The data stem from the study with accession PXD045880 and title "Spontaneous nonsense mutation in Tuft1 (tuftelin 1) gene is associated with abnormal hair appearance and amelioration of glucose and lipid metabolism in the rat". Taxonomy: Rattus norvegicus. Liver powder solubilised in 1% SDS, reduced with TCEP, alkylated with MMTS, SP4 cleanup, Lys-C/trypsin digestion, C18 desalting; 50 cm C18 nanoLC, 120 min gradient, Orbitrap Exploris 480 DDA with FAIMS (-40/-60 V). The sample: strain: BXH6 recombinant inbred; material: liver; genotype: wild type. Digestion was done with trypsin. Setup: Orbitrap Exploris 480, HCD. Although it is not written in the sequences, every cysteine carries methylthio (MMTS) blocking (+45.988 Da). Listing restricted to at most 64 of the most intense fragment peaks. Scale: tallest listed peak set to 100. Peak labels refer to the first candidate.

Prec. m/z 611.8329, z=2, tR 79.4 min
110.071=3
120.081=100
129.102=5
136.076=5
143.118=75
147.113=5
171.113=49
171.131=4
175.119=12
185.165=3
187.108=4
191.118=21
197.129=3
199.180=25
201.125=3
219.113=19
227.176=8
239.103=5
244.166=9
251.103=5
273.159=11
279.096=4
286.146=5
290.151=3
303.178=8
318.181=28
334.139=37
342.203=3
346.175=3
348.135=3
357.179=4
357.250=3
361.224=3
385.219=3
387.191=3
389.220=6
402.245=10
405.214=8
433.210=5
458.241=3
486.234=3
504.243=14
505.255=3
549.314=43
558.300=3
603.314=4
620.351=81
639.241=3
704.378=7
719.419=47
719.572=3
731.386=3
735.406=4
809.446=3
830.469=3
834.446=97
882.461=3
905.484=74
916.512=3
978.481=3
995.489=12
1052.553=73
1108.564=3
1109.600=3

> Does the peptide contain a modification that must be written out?
No.

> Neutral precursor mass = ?
Neutral mass = 2 × (m/z − 1.00728) = 1221.651 Da.

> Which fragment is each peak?
175.119	y1+ +R
303.178	y2+ +Q
402.245	y3+ +V
549.314	y4+ +F
620.351	y5+ +A
719.419	y6+ +V
834.446	y7+ +D
905.484	y8+ +A
1052.553	y9+ +F
171.113	b2+ +AV
318.181	b3+ +F
389.220	b4+ +A
504.243	b5+ +D
603.314	b6+ +V
385.219	y3-NH3+
486.234	b5-H2O+
143.118	a2+
361.224	a4+
191.118	internal-FA-CO
219.113	internal-FA
334.139	internal-FAD
357.179	internal-ADVA
433.210	internal-VFAD
120.081	immonium F

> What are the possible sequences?
- AVFADVAFVQR (confidence 99%)